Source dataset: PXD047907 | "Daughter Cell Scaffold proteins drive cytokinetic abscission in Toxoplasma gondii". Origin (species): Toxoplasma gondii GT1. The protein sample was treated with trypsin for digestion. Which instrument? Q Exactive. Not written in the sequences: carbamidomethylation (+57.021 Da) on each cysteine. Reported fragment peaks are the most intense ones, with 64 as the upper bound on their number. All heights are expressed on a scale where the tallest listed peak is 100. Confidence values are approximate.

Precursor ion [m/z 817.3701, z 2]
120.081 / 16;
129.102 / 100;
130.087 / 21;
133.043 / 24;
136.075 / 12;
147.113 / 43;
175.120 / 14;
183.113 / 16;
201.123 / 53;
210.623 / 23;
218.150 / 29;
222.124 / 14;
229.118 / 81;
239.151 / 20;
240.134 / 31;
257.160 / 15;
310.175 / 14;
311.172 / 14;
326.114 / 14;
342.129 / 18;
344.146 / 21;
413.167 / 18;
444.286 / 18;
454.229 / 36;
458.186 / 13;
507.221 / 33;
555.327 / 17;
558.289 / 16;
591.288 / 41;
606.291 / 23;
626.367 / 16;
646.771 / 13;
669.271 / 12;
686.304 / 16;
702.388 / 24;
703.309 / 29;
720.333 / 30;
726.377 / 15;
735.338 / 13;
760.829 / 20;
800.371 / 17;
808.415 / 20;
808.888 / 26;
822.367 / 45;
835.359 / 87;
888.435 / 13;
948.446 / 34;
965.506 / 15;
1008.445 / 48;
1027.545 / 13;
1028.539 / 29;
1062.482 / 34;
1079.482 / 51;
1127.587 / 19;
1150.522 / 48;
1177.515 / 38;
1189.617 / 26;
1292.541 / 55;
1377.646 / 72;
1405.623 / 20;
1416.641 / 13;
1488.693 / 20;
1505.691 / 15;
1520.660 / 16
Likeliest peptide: IDLDDNIDEHGSYK, 0.99
Modifications: none | Theoretical neutral mass: 1632.7267 Da | Error: -0.7 ppm | Matched intensity: 48% | Backbone bonds with an ion: 12 of 13 | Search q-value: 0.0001 | From protein: Putative nucleosome assembly protein (NAP) (TGGT1_288630, A0A125YGQ6) | Residues: 125-138 | Protein's organism: Toxoplasma gondii | Order taken from the database: G11-S12
Interpreted peaks: 147.113: y1 | 310.175: y2 | 454.229: y4 | 591.288: y5 | 720.333: y6 | 835.359: y7 | 948.446: y8 | 1062.482: y9 | 1177.515: y10 | 1292.541: y11 | 646.771: y11 2+ | 1405.623: y12 | 703.309: y12 2+ | 1520.660: y13 | 760.829: y13 2+ | 229.118: b2 | 686.304: b6 | 129.102: y1-H2O | 130.087: y1-NH3 | 669.271: b6-NH3 | 201.123: a2 | 344.146: internal-DLD | 458.186: internal-LDDN | 136.075: imm(Y)
Probably mixed in: KQGGLAAWSEVCEAK/2 at m/z 817.41, with 218.150: y2 | 257.160: b2 | 507.221: y4 | 555.327: b6 | 606.291: y5 | 626.367: b7 | 735.338: y6 | 822.367: y7 | 1008.445: y8 | 1079.482: y9 | 1127.587: b11 | 1150.522: y10 | 1377.646: y13